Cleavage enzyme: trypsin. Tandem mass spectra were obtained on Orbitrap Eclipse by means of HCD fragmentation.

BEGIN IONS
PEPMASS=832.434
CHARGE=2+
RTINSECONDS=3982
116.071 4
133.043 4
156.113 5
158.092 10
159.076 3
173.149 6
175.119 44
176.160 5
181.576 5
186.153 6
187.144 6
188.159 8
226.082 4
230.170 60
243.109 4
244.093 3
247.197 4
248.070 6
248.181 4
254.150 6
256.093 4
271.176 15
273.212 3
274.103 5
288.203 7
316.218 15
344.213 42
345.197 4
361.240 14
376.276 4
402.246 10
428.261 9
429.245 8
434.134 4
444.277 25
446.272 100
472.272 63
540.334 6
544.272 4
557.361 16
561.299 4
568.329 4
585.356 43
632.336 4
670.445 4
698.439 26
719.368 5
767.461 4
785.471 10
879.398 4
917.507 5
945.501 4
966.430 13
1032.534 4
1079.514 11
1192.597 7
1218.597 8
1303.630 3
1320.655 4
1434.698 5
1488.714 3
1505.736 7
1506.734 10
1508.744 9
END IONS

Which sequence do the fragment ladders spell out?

Converting the precursor at m/z 832.434 (2+) to neutral mass gives 1662.853 Da.

The y series is read from the C-terminus and starts from water plus a proton (19.018):
y1 175.119: +156.101 = R
y2 288.203: +113.084 = L/I
y4 446.272: +158.069 = a gap consistent with A + S, or G + T
y5 561.299: +115.027 = D
y6 632.336: +71.037 = A
y7 719.368: +87.032 = S
y8 879.398: +160.030 = C(+57.02)
y9 966.430: +87.032 = S
y10 1079.514: +113.084 = L/I
y11 1192.597: +113.083 = L/I
y12 1320.655: +128.058 = Q
Interval from the last y ion to the full peptide (MH+): 343.21 = N with the terminal +229.16

With a proton (1.007) as the starting point, the b ladder from the N-terminus reads:
b1 344.213: +343.206 = N with the terminal +229.16
b2 472.272: +128.059 = Q
b3 585.356: +113.084 = L/I
b4 698.439: +113.083 = L/I
b5 785.471: +87.032 = S
b6 945.501: +160.030 = C(+57.02)
b7 1032.534: +87.033 = S
b 1218.597: +186.063 = a gap consistent with W, or A + D, or E + G

That gives [+229.1629]-NQLLSC[+57.0215]SAD<158.069>LR; these steps do not settle the rest. Each L may be isoleucine.

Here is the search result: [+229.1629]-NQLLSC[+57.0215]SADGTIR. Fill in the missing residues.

158.069 Da is GT, whose residues add up to 158.069.
Calculated mass 1662.856 Da; observed 1662.853 Da.

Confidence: almost certain, 99%
Assignments: 133.043 (C(cam) immonium) | 158.092 (y1-NH3) | 159.076 (SA internal) | 175.119 (y1) | 230.170 (whole tag) | 244.093 (ADG internal) | 248.070 (SC[+57.0215] internal) | 256.093 (SAD-H2O internal) | 271.176 (y2-NH3) | 274.103 (SAD internal) | 288.203 (y2) | 316.218 (a1) | 344.213 (b1) | 428.261 (y4-H2O) | 429.245 (y4-NH3) | 434.134 (C[+57.0215]SAD internal) | 444.277 (a2) | 446.272 (y4) | 472.272 (b2) | 544.272 (y5-NH3) | 557.361 (a3) | 561.299 (y5) | 568.329 (b3-NH3) | 585.356 (b3) | 632.336 (y6) | 670.445 (a4) | 698.439 (b4) | 719.368 (y7) | 767.461 (b5-H2O) | 785.471 (b5) | 879.398 (y8) | 917.507 (a6) | 945.501 (b6) | 966.430 (y9) | 1032.534 (b7) | 1079.514 (y10) | 1192.597 (y11) | 1218.597 (b9) | 1303.630 (y12-NH3) | 1320.655 (y12)